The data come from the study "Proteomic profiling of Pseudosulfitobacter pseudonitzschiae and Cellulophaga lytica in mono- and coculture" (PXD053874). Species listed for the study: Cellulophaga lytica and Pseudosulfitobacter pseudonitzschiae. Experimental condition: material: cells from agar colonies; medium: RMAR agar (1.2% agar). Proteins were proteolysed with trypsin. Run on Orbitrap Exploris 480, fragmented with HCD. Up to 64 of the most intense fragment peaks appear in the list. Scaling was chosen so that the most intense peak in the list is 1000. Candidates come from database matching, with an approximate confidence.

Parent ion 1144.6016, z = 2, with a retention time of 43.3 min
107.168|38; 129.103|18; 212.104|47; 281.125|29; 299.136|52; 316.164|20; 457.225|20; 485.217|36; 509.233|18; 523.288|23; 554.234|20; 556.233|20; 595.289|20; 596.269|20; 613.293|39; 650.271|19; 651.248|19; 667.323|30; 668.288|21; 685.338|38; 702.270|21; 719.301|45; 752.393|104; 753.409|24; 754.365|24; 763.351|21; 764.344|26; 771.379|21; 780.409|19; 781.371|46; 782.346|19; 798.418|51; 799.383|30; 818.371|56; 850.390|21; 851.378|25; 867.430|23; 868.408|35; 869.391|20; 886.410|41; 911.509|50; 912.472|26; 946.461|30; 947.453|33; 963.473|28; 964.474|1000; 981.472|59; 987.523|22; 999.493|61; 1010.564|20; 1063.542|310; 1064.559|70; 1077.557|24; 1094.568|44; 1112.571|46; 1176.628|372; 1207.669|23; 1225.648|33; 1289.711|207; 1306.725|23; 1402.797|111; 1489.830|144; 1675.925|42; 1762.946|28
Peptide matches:
1) LSNPNSWSLILVPDTQNYVK (prob. 99%)
Modifications: none
Precursor error: +1.7 ppm
Share of listed intensity explained: 82%
Bonds covered: 12 of 19
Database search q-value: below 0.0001
Observed mass: 2287.189 Da
Assignments: y_1-H2O (129.103) | internal NP (212.104) | internal SNP-H2O (281.125) | internal SNP (299.136) | internal PNSW (485.217) | b_5-NH3 (509.233) | y_4 (523.288) | internal PDTQN (556.233) | b_6-H2O (595.289) | b_6-NH3 (596.269) | b_6 (613.293) | internal PDTQNY (719.301) | y_6 (752.393) | a_7 (771.379) | b_7-H2O (781.371) | b_7-NH3 (782.346) | b_7 (799.383) | y_7-NH3 (850.390) | y_7 (867.430) | b_8-H2O (868.408) | b_8-NH3 (869.391) | b_8 (886.410) | y_8-H2O (946.461) | y_8-NH3 (947.453) | y_8 (964.474) | b_9-H2O (981.472) | y_17²⁺ (987.523) | b_9 (999.493) | y_9 (1063.542) | b_10-H2O (1094.568) | b_10 (1112.571) | y_10 (1176.628) | b_11 (1225.648) | y_11 (1289.711) | b_12-H2O (1306.725) | y_12 (1402.797) | y_13 (1489.830) | y_14 (1675.925) | y_15 (1762.946)